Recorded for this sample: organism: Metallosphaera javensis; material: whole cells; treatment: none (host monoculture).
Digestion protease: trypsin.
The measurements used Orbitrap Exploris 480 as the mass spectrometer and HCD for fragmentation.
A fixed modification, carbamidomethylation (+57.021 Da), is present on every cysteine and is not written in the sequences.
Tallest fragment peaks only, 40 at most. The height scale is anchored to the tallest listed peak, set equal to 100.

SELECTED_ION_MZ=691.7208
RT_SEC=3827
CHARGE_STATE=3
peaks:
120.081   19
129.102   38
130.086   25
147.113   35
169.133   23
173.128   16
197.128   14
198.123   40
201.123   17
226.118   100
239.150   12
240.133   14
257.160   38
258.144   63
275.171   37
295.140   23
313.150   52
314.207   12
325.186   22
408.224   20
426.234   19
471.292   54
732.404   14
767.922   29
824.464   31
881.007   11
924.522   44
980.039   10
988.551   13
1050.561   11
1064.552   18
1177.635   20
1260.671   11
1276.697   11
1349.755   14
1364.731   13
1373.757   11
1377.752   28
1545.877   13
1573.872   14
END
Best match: PQSILAVASRPYAFTPVQK
Estimated probability: 0.99
Lower-ranked matches: none
Modified residues: none
Theoretical neutral mass: 2072.1419 Da
Precursor mass error: -0.6 ppm
Bonds covered: 11 of 18
Order taken from the database: A8-R10, P11-T15, P16-V17
Marked peaks: 226.118 b2; 258.144 y2-NH3; 471.292 y4; 313.150 b3; 924.522 y17²⁺; 198.123 a2; 257.160 y2-H2O; 129.102 y1-H2O; 275.171 y2; 147.113 y1; 824.464 y15²⁺; 767.922 y14²⁺; 130.086 y1-NH3; 295.140 b3-H2O; 169.133 internal-PV-CO; 325.186 internal-PVQ; 408.224 b4-H2O; 120.081 imm(F); 426.234 b4; 201.123 internal-SI; 173.128 internal-SI-CO; 197.128 internal-PV; 732.404 y13²⁺; 1364.731 y12; 988.551 y18²⁺; 314.207 internal-SIL; 881.007 y16²⁺; 1050.561 y9; 980.039 y18-NH3²⁺